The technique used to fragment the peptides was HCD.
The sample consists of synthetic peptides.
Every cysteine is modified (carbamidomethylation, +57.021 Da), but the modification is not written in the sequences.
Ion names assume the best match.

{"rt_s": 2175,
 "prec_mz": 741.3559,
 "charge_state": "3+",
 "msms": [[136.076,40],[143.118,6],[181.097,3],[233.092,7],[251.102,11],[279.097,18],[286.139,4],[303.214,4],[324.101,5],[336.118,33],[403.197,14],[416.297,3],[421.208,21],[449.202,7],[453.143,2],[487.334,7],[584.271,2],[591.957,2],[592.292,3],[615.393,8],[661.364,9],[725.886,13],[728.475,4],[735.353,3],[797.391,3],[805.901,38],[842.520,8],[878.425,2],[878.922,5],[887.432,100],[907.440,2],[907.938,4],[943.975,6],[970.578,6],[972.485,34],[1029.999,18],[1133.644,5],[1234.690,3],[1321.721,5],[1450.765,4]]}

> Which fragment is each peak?
136.076: immonium Y, 251.102: a2, 279.097: b2, 286.139: internal DGI, 303.214: y2, 324.101: internal YC, 336.118: b3, 416.297: y3, 421.208: a4, 449.202: b4, 453.143: internal YCE, 487.334: y4, 615.393: y5, 661.364: y11²⁺, 725.886: y12²⁺, 728.475: y6, 735.353: precursor-H2O³⁺, 797.391: y13-NH3²⁺, 805.901: y13²⁺, 842.520: y7, 878.425: y14-H2O²⁺, 878.922: y14-NH3²⁺, 887.432: y14²⁺, 943.975: y15²⁺, 970.578: y8, 972.485: y16²⁺, 1029.999: y17²⁺, 1133.644: y9, 1234.690: y10, 1321.721: y11, 1450.765: y12

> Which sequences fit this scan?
{"YDGIYCESTYQNLQALRK": "99%"}

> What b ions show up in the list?
b2, b3 and b4.

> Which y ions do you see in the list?
y2, y3, y4, y5, y6, y7, y8, y9, y10, y11, y12, y13, y14, y15, y16 and y17.

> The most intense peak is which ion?
mz=887.432; ion=y14²⁺; description=the last 14 residues (YCESTYQNLQALRK), charge 2+

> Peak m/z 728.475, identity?
The m/z 728.475 peak is y6, meaning the last 6 residues (LQALRK), charge 1+.